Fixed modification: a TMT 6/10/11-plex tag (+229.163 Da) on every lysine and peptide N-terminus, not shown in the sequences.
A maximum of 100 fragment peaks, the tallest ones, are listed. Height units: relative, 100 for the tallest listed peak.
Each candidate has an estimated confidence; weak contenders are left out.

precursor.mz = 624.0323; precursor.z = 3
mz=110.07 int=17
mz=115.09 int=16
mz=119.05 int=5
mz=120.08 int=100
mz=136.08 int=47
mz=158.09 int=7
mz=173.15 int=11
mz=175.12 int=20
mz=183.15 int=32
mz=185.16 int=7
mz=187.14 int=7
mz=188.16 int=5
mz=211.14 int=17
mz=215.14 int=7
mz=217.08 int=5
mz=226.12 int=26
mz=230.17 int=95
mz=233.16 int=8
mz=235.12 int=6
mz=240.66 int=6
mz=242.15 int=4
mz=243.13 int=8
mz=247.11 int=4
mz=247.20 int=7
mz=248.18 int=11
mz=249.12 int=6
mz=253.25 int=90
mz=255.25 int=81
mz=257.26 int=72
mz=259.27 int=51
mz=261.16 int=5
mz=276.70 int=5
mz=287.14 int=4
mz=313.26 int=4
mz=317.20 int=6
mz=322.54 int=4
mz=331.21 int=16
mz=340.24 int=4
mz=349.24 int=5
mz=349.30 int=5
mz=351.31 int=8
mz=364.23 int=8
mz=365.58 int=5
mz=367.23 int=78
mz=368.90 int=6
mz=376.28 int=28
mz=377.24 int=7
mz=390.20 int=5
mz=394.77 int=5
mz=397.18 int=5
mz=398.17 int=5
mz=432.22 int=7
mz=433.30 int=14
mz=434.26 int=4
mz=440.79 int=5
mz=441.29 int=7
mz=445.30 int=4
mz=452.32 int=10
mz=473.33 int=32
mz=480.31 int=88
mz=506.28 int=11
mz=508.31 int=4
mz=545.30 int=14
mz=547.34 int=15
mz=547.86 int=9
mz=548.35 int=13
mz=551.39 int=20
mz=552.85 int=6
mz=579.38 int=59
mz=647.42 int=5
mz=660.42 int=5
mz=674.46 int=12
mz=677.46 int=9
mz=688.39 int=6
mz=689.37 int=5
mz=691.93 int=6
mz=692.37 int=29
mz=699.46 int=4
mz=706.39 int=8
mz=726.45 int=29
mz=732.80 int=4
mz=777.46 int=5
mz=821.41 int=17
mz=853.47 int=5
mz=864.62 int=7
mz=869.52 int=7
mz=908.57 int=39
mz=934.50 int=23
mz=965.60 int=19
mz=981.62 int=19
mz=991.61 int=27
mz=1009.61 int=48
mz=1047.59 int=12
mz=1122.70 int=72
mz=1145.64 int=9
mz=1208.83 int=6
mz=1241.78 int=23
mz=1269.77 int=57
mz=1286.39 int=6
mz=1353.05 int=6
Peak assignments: 175.12 y1 +R, 432.22 y3 +QE, 545.30 y4 +L, 692.37 y5 +F, 821.41 y6 +E, 934.50 y7 +L, 1047.59 y8 +L, 367.23 b1 +H, 480.31 b2 +L, 240.66 b2^2, 579.38 b3 +V, 726.45 b4 +F, 158.09 y1-NH3, 287.14 y2-NH3, 452.32 a2, 551.39 a3, 390.20 internal-LEF, 110.07 Imm-H, 120.08 Imm-F, 230.17 whole tag
Candidates:
1. HLVFPLLEFLQER, firm
Modified residues: only the fixed ones
Monoisotopic mass: 1869.0715 Da
Precursor error: +1.9 ppm
Matched intensity: 35%
Bonds covered: 11 of 12
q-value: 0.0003

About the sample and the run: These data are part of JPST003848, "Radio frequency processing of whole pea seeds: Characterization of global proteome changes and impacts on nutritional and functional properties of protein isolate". The biological source of the sample is Lathyrus oleraceus subsp. oleraceus. Peptides were produced with trypsin as the protease. Source instrument: Q Exactive.